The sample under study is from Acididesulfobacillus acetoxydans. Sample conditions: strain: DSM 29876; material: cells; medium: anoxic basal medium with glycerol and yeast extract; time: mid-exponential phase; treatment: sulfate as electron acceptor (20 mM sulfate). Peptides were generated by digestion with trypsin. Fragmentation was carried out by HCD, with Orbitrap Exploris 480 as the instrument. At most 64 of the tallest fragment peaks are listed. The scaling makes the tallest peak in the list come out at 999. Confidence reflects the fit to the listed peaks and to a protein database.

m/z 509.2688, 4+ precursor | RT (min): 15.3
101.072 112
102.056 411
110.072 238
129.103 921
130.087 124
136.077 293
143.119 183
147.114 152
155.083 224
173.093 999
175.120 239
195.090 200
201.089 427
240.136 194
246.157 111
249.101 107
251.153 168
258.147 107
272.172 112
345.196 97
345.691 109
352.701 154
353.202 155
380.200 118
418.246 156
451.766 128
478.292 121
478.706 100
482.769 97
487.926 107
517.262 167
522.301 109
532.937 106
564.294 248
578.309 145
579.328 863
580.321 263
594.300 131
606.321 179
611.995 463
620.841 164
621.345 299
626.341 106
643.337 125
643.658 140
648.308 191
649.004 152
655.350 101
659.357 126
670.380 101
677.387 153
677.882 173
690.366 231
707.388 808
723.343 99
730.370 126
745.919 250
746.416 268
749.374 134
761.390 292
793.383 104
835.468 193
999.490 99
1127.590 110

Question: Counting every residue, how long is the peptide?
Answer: Residue count: 17.

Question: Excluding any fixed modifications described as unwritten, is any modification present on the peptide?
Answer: Negative.

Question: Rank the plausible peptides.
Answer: AETNQHLLYEKQGYIAR (prob. 99%)

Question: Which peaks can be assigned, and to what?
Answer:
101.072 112 Imm-Q
102.056 411 Imm-E
110.072 238 Imm-H
129.103 921 ?
130.087 124 ?
136.077 293 Imm-Y
143.119 183 ?
147.114 152 ?
155.083 224 ?
173.093 999 a2
175.120 239 y1
195.090 200 ?
201.089 427 b2
240.136 194 EK-H2O internal
246.157 111 y2
249.101 107 ?
251.153 168 HL internal
258.147 107 EK internal
272.172 112 ?
345.196 97 ?
345.691 109 ?
352.701 154 ?
353.202 155 ?
380.200 118 ?
418.246 156 y7^2
451.766 128 ?
478.292 121 ?
478.706 100 ?
482.769 97 y8^2
487.926 107 ?
517.262 167 ?
522.301 109 y4
532.937 106 ?
564.294 248 y9^2
578.309 145 y14^3
579.328 863 y5
580.321 263 ?
594.300 131 ?
606.321 179 ?
611.995 463 y15^3
620.841 164 y10^2
621.345 299 ?
626.341 106 ?
643.337 125 ?
643.658 140 ?
648.308 191 ?
649.004 152 ?
655.350 101 ?
659.357 126 ?
670.380 101 ?
677.387 153 y11^2
677.882 173 y11^2 isotope
690.366 231 y6-NH3
707.388 808 y6
723.343 99 ?
730.370 126 ?
745.919 250 y12^2
746.416 268 y12^2 isotope
749.374 134 ?
761.390 292 ?
793.383 104 ?
835.468 193 y7
999.490 99 ?
1127.590 110 y9

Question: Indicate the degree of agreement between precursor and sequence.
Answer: Calculated m/z 509.2655 implies an error of +6.4 ppm.

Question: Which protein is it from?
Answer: 3-hydroxypropionyl-coenzyme A dehydratase (DEACI_1884, A0A8S0WY10), residues 2 to 18.

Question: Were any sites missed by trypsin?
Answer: The enzyme failed to cut after K11, giving a count of 1.

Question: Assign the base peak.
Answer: m/z 173.093: a2, the first 2 residues (AE), charge 1+, minus CO.